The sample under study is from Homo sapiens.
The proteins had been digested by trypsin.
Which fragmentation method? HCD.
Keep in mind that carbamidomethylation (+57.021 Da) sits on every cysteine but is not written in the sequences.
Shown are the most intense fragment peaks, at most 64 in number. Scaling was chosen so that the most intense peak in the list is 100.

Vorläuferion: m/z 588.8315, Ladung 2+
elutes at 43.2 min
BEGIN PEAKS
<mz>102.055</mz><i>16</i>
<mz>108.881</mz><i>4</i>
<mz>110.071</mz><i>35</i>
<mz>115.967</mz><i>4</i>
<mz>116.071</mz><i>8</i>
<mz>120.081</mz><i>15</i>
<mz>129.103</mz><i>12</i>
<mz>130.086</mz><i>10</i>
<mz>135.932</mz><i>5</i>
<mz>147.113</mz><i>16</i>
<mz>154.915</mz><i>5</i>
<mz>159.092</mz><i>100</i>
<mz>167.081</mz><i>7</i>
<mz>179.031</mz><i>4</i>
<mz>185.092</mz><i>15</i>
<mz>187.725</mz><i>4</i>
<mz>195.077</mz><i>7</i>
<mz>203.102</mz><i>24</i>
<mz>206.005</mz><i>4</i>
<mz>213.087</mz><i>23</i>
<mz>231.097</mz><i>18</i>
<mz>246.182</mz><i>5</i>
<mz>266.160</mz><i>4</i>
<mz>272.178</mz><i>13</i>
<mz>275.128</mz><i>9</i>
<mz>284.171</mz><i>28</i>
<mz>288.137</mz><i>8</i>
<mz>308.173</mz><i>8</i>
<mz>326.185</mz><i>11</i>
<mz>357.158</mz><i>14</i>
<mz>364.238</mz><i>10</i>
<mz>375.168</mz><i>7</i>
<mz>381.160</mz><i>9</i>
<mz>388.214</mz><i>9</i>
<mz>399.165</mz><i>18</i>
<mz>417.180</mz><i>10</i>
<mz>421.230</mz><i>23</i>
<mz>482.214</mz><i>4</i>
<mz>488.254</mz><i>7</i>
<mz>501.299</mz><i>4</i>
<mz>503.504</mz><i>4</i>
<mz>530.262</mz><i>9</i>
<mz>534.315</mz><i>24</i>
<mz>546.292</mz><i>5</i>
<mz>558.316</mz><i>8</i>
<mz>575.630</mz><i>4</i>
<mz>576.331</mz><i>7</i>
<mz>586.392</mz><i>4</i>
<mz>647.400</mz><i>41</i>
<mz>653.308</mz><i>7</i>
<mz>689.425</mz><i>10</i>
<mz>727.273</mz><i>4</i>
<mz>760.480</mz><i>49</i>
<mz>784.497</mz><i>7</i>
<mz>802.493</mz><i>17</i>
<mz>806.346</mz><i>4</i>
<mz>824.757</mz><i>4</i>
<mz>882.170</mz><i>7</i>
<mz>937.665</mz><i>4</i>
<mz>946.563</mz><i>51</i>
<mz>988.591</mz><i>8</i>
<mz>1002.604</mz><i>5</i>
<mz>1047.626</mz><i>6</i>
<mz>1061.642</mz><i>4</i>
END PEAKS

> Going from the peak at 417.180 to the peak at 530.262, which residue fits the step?
That is a gap of 113.082, so it matches leucine or isoleucine (L/I) (residue mass 113.084).

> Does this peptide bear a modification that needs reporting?
Yes (acetylation on the N-terminus).

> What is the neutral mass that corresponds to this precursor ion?
Computed: 1175.648 Da. Method: (m/z − 1.00728) × 2.

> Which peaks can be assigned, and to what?
147.11 [y1 +K], 284.17 [y2 +H], 421.23 [y3 +H], 534.32 [y4 +L], 647.40 [y5 +I], 760.48 [y6 +L], 946.56 [y7 +W], 231.10 [b2 +(+42.01)-ST], 417.18 [b3 +W], 530.26 [b4 +L], 129.10 [y1-18], 130.09 [y1-17], 266.16 [y2-18], 213.09 [b2-18], 399.17 [b3-18], 102.06 [a1], 203.10 [a2], 288.14 [int. TW], 364.24 [int. ILH], 110.07 [imm(H)], 159.09 [imm(W)]

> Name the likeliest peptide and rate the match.
(+42.01)-STWLILHHK [confident]

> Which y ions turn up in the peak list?
y1, y2, y3, y4, y5, y6 and y7.

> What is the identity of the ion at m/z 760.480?
m/z 760.480 is y6: the last 6 residues (LILHHK), charge 1+.